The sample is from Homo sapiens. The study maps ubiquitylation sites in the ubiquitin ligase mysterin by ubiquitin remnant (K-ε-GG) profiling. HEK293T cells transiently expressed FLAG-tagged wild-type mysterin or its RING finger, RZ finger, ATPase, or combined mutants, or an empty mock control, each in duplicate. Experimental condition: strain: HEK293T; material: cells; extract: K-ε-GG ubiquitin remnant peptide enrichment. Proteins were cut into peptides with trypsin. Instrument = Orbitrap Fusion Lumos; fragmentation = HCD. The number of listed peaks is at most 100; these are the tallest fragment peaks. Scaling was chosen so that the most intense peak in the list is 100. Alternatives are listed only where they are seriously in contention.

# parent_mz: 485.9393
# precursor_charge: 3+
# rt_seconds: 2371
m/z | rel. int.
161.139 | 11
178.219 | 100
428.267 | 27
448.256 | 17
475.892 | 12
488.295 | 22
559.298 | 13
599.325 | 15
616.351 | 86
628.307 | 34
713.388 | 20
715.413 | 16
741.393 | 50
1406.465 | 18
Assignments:
488.295	y3 +K(+114.04)AR
616.351	y4 +Q
715.413	y5 +V
628.307	b5
741.393	b6 +L
599.325	y4-NH3
Proposed sequence: VDREQLVQK(+114.04)AR [strong, 90%]
Modified residues: a diglycine remnant of ubiquitin on K9
Formula: C60H106N22O20
Calculated monoisotopic mass: 1454.7954 Da
Intensity explained: 51%
Backbone bonds with an ion: 4 of 10
Protein match: 14-3-3 protein gamma (YWHAG, P61981)
Species: Homo sapiens
Precursor neutral mass: 1454.796 Da